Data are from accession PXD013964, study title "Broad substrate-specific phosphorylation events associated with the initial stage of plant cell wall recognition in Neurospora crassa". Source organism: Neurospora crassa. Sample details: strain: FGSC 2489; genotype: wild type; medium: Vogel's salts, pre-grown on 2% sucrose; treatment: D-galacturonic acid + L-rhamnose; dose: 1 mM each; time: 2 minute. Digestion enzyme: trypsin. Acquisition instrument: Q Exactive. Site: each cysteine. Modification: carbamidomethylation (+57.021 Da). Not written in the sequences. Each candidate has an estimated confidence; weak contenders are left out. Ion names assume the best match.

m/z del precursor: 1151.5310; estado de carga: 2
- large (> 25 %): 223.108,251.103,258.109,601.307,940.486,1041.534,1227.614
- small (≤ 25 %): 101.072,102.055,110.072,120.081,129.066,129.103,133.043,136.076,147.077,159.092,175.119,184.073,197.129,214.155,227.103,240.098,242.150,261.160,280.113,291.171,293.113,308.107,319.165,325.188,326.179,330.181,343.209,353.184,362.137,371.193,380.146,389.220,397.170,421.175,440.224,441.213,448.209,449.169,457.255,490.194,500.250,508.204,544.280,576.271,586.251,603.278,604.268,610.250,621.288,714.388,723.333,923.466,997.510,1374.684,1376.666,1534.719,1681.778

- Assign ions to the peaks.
  175.119  y1 +R
343.209  y3 +PA
457.255  y4 +N
544.280  y5 +S
601.307  y6 +G
714.388  y7 +I
940.486  y9 +PE
1041.534  y10 +T
1227.614  y11 +W
1374.684  y12 +F
1534.719  y13 +C
1681.778  y14 +F
251.103  b2 +SY
380.146  b3 +E
508.204  b4 +Q
621.288  b5 +L
326.179  y3-NH3
440.224  y4-NH3
923.466  y9-NH3
362.137  b3-H2O
490.194  b4-H2O
603.278  b5-H2O
604.268  b5-NH3
223.108  a2
214.155  int. QL-CO
227.103  int. PE
240.098  int. EQ-H2O
242.150  int. QL
258.109  int. EQ
261.160  int. LF
280.113  int. FC-CO
293.113  int. YE
308.107  int. FC
353.184  int. EQL-H2O
371.193  int. EQL
389.220  int. QLF
421.175  int. YEQ
101.072  imm(Q)
102.055  imm(E)
120.081  imm(F)
133.043  imm(C(cam))
136.076  imm(Y)
159.092  imm(W)

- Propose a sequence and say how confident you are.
  SYEQLFCFWTPEIGSNPAR
Posterior probability: 0.99

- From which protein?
  Eukaryotic translation initiation factor 3 subunit B (prt-1, Q7S464), residues 374 to 392.

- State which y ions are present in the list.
  y1, y3, y4, y5, y6, y7, y9, y10, y11, y12, y13 and y14.

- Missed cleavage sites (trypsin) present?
  It has none.

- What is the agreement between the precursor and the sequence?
  The computed m/z is 1151.5335; the error is therefore -2.2 ppm.